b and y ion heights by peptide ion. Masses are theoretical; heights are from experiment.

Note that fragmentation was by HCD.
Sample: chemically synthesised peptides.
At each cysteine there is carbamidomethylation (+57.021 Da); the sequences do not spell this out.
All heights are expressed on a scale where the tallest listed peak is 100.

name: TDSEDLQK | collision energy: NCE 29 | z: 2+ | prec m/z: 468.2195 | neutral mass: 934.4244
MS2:
834.384 : 33 "y7"
719.357 : 100 "y6"
632.325 : 13 "y5"
503.282 : 12 "y4"
388.255 : 9 "y3"
304.114 : 2 "b3"
275.171 : 9 "y2"
217.082 : 51 "b2"
147.113 : 13 "y1"
$$$$

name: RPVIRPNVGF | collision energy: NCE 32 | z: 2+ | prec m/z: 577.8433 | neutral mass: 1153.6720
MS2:
998.578 : 100 "y9"
901.525 : 9 "y8"
833.510 : 7 "b7"
802.457 : 11 "y7"
622.415 : 7 "b5"
533.272 : 9 "y5"
499.793 : 13 "y9^2"
495.304 : 9 "b9^2"
466.314 : 11 "b4"
417.259 : 9 "b7^2"
223.108 : 22 "y2"
166.086 : 59 "y1"
$$$$

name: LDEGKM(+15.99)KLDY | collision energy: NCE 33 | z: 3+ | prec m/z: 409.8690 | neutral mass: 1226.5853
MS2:
870.439 : 18 "y7"
818.408 : 10 "b7"
813.417 : 2 "y6"
685.323 : 15 "y5"
557.758 : 20 "y9^2"
538.287 : 18 "y4"
500.244 : 6 "y8^2"
435.723 : 40 "y7^2"
410.192 : 9 "y3"
409.707 : 20 "b7^2"
407.212 : 5 "y6^2"
297.108 : 53 "y2"
229.118 : 25 "b2"
182.081 : 100 "y1"
$$$$

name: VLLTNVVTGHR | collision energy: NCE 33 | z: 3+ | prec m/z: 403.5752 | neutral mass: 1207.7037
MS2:
996.559 : 1 "y9"
883.474 : 15 "y8"
782.427 : 28 "y7"
668.384 : 22 "y6"
640.403 : 3 "b6"
569.315 : 81 "y5"
541.334 : 7 "b5"
470.247 : 100 "y4"
442.241 : 6 "y8^2"
427.292 : 2 "b4"
391.717 : 3 "y7^2"
369.199 : 24 "y3"
326.244 : 4 "b3"
312.178 : 6 "y2"
235.627 : 3 "y4^2"
213.160 : 25 "b2"
185.103 : 2 "y3^2"
175.119 : 39 "y1"
$$$$

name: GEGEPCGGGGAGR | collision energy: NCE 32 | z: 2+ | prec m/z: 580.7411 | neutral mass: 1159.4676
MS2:
974.411 : 8 "y11"
917.389 : 1 "y10"
788.347 : 100 "y9"
691.294 : 19 "y8"
531.263 : 29 "y7"
474.242 : 7 "y6"
417.220 : 3 "y5"
394.677 : 86 "y9^2"
373.135 : 7 "b4"
346.151 : 6 "y8^2"
303.178 : 4 "y3"
244.093 : 20 "b3"
232.140 : 1 "y2"
187.071 : 35 "b2"
175.119 : 4 "y1"
$$$$